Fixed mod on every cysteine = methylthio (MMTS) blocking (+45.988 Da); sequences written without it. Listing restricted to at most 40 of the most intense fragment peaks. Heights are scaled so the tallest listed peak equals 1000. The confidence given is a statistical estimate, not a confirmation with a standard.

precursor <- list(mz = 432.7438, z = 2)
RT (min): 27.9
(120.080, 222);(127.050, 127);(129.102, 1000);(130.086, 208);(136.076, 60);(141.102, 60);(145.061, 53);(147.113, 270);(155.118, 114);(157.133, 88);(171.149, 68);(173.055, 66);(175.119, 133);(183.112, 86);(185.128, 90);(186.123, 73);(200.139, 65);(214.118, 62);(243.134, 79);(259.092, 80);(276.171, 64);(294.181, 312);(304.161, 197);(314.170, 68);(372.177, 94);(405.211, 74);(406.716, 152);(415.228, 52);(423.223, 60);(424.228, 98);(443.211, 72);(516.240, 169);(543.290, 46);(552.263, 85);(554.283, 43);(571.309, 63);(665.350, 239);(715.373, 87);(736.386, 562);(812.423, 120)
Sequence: KALEEFK
Posterior probability: 0.99
Other possibilities: none close
Modified residues: none; Formula: C40H65N9O12; Monoisotopic mass: 863.4753 Da; Error: -2.6 ppm; Bonds covered: 6 of 6; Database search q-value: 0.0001; Source protein: CRAL-TRIO domain-containing protein (AXG93_725s1210, A0A176WGG7)
Identified fragments:
y(1)-H2O 129.102
y(6) 736.386
y(2) 294.181
y(1) 147.113
y(5) 665.350
F immonium 120.080
y(1)-NH3 130.086
prec-NH3++ 424.228
int(LEE) 372.177
int(AL) 185.128
int(AL-CO) 157.133
b(2)-NH3 183.112
y(4) 552.263
int(EE) 259.092
int(LE) 243.134
y(3)-H2O 405.211
int(ALEE) 443.211
int(ALE) 314.170
b(2) 200.139
y(2)-H2O 276.171
b(5) 571.309
y(3) 423.223
b(5)-NH3 554.283

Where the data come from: The sample originates from Marchantia polymorpha. The digesting enzyme was trypsin. Setup: Orbitrap Exploris 480, HCD.